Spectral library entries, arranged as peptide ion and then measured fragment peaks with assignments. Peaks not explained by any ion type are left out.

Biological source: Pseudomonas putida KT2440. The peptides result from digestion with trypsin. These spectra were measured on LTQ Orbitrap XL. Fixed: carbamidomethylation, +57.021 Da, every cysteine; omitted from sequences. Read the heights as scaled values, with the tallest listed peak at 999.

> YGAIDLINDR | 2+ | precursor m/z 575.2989
86.0969	916	immonium L/I
136.0754	992	immonium Y
175.1186	271	y1
221.0917	999	b2
292.1284	733	b3
404.1887	50	y3
517.2707	310	y4
630.3569	393	y5
745.3802	991	y6
858.4650	267	y7
929.4940	89	y8
986.5295	265	y9
Est. probability: 99%